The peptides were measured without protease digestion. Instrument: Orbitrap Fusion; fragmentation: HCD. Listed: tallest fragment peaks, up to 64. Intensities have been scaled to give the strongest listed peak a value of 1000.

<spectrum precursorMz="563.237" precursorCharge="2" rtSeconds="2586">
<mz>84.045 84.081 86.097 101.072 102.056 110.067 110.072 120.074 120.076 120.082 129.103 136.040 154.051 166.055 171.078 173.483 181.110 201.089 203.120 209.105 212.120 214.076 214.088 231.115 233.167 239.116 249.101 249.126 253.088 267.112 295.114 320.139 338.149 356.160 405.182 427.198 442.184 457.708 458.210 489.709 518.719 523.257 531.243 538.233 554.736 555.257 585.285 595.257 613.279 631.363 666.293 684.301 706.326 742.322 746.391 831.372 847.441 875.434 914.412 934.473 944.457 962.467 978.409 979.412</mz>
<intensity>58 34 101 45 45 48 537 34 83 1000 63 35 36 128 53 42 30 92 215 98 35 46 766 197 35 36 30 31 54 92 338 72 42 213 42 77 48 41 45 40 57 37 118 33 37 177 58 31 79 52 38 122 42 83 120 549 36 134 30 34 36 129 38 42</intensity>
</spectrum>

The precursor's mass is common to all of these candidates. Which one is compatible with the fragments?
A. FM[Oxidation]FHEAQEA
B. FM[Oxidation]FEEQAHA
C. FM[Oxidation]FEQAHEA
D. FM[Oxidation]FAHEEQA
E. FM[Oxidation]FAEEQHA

FM[Oxidation]FEQAHEA, candidate C. Matches (b and y ions) = 7 for A, 8 for B, 10 for C, 7 for D and 7 for E.

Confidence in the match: very high, 99%
Annotated peaks: immonium E-H2O (84.045); immonium Q (101.072); immonium E (102.056); immonium H (110.072); immonium F (120.082); internal AH-CO (181.110); y2-H2O (201.089); internal AH (209.105); b2-CH4SO (231.115); internal HE-CO (239.116); internal HE-H2O (249.101); internal HE (267.112); b2 (295.114); y3-H2O (338.149); y3 (356.160); internal FEQ (405.182); y4 (427.198); b3 (442.184); y8-CH4SO^2+ (457.708); y8-CH4SO^2+ isotope (458.210); y8^2+ (489.709); b8^2+ (518.719); precursor-CH4SO^2+ (531.243); y5-NH3 (538.233); y5 (555.257); y6-H2O (666.293); y6 (684.301); b6-CH4SO (706.326); y7 (831.372); y8-CH4SO (914.412); y8 (978.409); y8 isotope (979.412)